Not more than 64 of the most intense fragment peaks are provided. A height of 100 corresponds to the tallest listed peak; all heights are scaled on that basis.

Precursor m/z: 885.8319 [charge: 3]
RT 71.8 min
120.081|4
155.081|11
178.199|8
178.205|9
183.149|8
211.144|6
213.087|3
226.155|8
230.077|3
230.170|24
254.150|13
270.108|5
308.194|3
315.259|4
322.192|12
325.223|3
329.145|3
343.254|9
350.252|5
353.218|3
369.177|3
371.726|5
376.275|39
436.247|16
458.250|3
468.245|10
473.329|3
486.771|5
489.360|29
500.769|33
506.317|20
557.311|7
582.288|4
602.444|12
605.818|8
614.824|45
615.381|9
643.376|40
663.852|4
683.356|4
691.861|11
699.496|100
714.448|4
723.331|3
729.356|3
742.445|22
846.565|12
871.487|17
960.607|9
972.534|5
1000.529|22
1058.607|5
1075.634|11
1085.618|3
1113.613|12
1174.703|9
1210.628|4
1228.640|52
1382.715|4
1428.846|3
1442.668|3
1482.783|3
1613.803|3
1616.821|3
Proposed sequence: [+229.1629]-LYHVEELDPGVVDNFPLLK[+229.1629], probability 0.99
Mass error: +0.5 ppm
Intensity explained: 90%
Protein: Glutathione S-transferase A3 (Gsta3, P30115)
Measured neutral mass: 2654.474 Da
Specificity: one end was not made by the enzyme
Order taken from the database: P9-G10
Ion assignments: F immonium (120.081), internal PG (155.081), internal PL-CO (183.149), internal PL (211.144), internal DP (213.087), internal DN (230.077), intact tag (230.170), internal PGV (254.150), internal DPG (270.108), a_1+ (315.259), b_3++ (322.192), internal VDN (329.145), b_1+ (343.254), y_4++ (350.252), internal PGVV (353.218), internal DPGV (369.177), b_4++ (371.726), y_1+ (376.275), b_5++ (436.247), internal PGVVD (468.245), y_2+ (489.360), b_6++ (500.769), b_2+ (506.317), b_7++ (557.311), internal PGVVDN (582.288), y_3+ (602.444), b_8-H2O++ (605.818), b_8++ (614.824), a_3+ (615.381), b_3+ (643.376), b_10++ (691.861), y_4+ (699.496), a_4+ (714.448), b_4+ (742.445), y_5+ (846.565), b_5+ (871.487), y_6+ (960.607), a_6+ (972.534), b_6+ (1000.529), y_7-NH3+ (1058.607), y_7+ (1075.634), a_7+ (1085.618), b_7+ (1113.613), y_8+ (1174.703), b_8-H2O+ (1210.628), b_8+ (1228.640), b_10+ (1382.715)

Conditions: The sample originates from Mus musculus. Experimental condition: run type: fraction series; material: liver; genotype: Hlcs floxed; time: 24 h fasted; tmt mix: eGFP-injected control and iCre-injected Hlcs liver knockout; fraction: 7. Protein digestion was performed with trypsin. The peptide ions were fragmented by HCD; the mass spectrometer was Orbitrap Fusion Lumos.